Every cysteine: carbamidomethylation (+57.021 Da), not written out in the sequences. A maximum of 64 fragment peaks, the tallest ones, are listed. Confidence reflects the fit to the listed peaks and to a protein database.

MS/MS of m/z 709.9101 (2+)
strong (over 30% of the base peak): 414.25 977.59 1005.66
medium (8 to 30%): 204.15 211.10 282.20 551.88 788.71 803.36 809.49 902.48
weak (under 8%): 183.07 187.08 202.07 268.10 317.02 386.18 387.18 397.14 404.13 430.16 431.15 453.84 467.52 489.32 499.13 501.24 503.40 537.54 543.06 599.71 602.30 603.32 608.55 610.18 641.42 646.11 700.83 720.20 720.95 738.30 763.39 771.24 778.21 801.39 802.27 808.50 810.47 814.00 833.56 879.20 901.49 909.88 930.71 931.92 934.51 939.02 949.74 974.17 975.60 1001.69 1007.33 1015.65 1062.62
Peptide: ATLAQRPAPVPLAN
Probability: 0.99
Mods: none
Formula: C63H107N19O18
Precursor mass error: +1.1 ppm
Matched intensity: 50%
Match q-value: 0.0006
Protein's organism: Mus musculus
Cleavage: one end was not made by the enzyme
Peak identities: 187.08 [y2-NH3]; 204.15 [y2]; 414.25 [y4]; 551.88 [b11²⁺]; 641.42 [b6]; 809.49 [b8]; 810.47 [b8 isotope]; 934.51 [y9]; 977.59 [a10]; 1005.66 [b10]; 1062.62 [y10]

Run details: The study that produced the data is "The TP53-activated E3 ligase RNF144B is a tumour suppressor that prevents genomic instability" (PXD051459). Sample from Mus musculus. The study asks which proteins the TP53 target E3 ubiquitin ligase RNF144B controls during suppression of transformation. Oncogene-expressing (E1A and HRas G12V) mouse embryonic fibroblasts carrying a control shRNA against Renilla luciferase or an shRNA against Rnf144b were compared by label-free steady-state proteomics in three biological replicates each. Experimental condition: material: oncogene-expressing (E1A, HRas G12V) mouse embryonic fibroblasts; genotype: Rnf144b knockdown (shRNA); medium: DMEM with 10% FBS. Enzymatic digestion was performed using trypsin. The instrument was Orbitrap Eclipse, and the fragmentation method was HCD. Low-resolution MS/MS; allow 0.5 m/z on fragment masses.